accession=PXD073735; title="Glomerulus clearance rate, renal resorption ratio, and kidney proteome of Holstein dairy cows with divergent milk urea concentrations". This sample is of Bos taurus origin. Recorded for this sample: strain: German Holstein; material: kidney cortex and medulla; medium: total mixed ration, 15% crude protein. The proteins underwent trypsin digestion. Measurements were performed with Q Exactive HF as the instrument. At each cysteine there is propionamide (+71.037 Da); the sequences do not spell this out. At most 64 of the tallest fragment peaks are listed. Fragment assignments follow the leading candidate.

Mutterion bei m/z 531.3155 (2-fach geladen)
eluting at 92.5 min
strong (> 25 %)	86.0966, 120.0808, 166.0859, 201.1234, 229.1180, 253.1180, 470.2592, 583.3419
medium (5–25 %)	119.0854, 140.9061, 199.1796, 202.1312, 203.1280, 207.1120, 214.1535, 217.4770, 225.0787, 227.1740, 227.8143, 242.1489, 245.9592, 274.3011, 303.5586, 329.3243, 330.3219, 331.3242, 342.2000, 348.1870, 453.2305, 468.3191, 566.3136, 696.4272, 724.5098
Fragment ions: 166.0859 y1, 253.1180 y2, 229.1180 b2, 342.2000 b3, 470.2592 b4, 583.3419 b5, 696.4272 b6, 348.1870 y3-H2O, 453.2305 b4-NH3, 566.3136 b5-NH3, 201.1234 a2, 199.1796 int. LL-CO, 214.1535 int. LQ-CO, 227.1740 int. LL, 242.1489 int. LQ, 468.3191 int. LLQI, 86.0966 immonium L/I, 120.0808 immonium F
Top hit: DLLQIILSF (confidence 99%)
Modified residues: none
Chemical formula: C51H84N10O14
Mass error: -0.4 ppm
Intensity explained: 78%
Cleavages seen: 7 of 8
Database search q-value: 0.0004
Species: Bos taurus
Precursor neutral mass: 1060.616 Da
Peptide ends: one end was not made by the enzyme